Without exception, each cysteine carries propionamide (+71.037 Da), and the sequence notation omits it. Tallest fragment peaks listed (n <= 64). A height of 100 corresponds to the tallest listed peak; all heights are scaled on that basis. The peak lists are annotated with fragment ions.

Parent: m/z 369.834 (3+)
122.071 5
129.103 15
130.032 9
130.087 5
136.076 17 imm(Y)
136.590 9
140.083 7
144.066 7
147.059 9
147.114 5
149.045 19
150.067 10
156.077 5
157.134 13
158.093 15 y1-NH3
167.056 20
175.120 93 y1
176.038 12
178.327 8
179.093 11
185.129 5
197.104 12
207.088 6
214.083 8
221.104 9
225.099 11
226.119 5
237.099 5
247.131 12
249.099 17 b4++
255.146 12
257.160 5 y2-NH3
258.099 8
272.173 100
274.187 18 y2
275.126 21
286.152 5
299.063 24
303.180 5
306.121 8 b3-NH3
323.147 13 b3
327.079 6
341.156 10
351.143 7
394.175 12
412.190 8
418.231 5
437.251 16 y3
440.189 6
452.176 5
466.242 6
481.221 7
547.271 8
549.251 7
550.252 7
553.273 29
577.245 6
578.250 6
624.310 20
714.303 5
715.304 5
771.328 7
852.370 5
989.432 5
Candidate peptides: {"QHGCCYVR": "99%"}
Modified residues: only the fixed ones
Molecular formula: C45H70N16O13S2
Calculated monoisotopic mass: 1106.4750 Da
Share of listed intensity explained: 25%
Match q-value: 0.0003
Residues whose order the peaks leave open: Q1-G3

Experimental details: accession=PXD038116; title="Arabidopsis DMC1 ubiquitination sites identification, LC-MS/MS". Conditions of this sample: organism: Arabidopsis thaliana; material: recombinant DMC1 protein purified from Escherichia coli; treatment: in vitro ubiquitination assay. Peptides were generated by digestion with trypsin. Data were collected on Orbitrap Fusion Lumos.